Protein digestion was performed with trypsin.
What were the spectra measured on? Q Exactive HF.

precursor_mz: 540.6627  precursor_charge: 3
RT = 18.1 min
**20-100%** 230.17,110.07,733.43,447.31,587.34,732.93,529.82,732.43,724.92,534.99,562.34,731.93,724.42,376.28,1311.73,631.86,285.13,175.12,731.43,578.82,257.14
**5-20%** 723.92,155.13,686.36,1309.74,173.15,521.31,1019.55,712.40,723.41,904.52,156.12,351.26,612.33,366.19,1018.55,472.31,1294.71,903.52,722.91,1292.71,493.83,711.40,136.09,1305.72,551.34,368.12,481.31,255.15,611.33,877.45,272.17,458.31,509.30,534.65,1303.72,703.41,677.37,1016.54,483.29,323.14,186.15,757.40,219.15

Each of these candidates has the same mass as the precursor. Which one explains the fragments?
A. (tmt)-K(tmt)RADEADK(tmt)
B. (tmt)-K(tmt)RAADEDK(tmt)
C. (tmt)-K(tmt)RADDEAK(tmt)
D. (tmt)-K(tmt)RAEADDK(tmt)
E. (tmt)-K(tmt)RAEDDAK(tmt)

E ((tmt)-K(tmt)RAEDDAK(tmt)). The counts of b and y ions that match are 4 for A, 2 for B, 4 for C, 4 for D and 8 for E.

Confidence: 99%
Fragment annotation:
230.17 whole tag
447.31 y2
587.34 b6^2
529.82 b5^2
534.99 parent-NH3^3
562.34 y3
376.28 y1
578.82 b6-NH3^2
521.31 b5-NH3^2
472.31 b4^2
877.45 y6
677.37 y4